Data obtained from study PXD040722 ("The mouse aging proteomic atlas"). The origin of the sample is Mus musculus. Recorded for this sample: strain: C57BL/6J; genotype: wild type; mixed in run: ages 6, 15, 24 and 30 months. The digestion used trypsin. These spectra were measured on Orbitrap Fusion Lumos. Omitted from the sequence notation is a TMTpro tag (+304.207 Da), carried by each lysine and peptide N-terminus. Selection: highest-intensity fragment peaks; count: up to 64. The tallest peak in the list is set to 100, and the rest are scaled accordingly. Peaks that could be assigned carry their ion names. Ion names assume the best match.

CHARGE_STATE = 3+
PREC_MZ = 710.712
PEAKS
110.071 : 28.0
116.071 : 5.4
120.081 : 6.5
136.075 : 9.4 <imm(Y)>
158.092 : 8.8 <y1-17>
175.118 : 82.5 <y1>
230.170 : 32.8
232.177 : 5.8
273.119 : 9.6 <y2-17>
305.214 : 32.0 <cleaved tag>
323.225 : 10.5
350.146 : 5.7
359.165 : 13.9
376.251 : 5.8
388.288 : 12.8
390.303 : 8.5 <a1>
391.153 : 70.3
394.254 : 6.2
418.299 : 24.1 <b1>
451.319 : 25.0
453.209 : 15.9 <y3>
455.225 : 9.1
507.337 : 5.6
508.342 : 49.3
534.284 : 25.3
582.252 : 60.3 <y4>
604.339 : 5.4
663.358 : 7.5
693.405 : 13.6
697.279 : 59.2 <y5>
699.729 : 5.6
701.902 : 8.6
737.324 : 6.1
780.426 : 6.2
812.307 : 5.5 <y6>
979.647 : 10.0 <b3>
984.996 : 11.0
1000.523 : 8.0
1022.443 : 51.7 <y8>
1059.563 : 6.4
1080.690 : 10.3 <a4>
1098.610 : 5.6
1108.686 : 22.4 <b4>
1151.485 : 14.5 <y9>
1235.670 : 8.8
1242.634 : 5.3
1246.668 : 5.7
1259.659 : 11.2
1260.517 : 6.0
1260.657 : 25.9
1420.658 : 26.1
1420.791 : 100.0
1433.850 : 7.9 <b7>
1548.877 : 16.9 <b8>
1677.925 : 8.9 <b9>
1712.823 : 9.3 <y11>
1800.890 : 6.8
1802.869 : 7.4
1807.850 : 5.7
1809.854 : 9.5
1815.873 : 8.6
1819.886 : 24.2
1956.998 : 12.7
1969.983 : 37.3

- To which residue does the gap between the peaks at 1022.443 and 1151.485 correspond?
  Delta = 129.042; match: glutamate (E) (residue mass 129.043).

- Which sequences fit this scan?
  - IKEEPLDDEYDR: 99%

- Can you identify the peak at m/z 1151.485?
  The ion at m/z 1151.485 is y9, corresponding to the last 9 residues (EPLDDEYDR), charge 1+.

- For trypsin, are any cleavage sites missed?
  n = 1; after K2.

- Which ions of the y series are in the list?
  y1, y3, y4, y5, y6, y8, y9 and y11.